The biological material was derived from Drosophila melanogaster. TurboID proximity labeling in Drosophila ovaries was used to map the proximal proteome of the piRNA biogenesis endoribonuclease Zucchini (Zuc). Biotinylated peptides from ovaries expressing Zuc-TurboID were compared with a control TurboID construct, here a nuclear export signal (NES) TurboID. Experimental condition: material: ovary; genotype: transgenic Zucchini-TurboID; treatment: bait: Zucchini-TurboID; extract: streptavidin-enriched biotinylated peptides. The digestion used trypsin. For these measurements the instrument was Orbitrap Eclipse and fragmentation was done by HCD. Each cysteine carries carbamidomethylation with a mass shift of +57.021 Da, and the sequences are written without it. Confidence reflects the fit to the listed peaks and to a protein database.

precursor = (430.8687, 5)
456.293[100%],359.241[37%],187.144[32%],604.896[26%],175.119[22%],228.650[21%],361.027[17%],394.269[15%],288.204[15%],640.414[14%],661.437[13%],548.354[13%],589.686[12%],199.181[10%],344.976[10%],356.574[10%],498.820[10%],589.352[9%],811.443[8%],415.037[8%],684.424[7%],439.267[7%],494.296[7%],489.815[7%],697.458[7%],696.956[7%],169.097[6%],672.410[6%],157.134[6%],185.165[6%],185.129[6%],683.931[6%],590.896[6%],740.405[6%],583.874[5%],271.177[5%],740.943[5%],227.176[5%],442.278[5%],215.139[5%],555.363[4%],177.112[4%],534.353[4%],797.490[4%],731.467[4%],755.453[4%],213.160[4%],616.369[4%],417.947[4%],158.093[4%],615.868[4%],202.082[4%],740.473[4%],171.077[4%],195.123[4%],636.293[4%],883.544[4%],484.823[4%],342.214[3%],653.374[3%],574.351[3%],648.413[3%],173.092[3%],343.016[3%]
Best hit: TLRQGKAKLVLIASNTPALR
Estimated probability: 0.99
Other contenders: n/a
Modifications: none
Identified fragments: {"int IA-CO": 157.13, "y1-NH3": 158.09, "int PA": 169.10, "y1": 175.12, "int IA": 185.13, "int LV-CO": 185.17, "a2": 187.14, "int LI-CO": 199.18, "int SN": 202.08, "int LV": 213.16, "b2": 215.14, "int LI": 227.18, "y4^2+": 228.65, "y2-NH3": 271.18, "y2": 288.20, "y3-NH3": 342.21, "y3": 359.24, "y4-NH3": 439.27, "b8^2+": 442.28, "y4": 456.29, "b9-H2O^2+": 489.82, "b9^2+": 498.82, "b10^2+": 548.35, "b11^2+": 604.90, "y6-H2O": 653.37, "b12^2+": 661.44, "b13^2+": 696.96, "b13^2+ M+1": 697.46, "b14-H2O^2+": 731.47, "y7-H2O": 740.41, "b14^2+": 740.47, "b7": 755.45, "b15^2+": 797.49, "y8-H2O": 811.44, "b8": 883.54}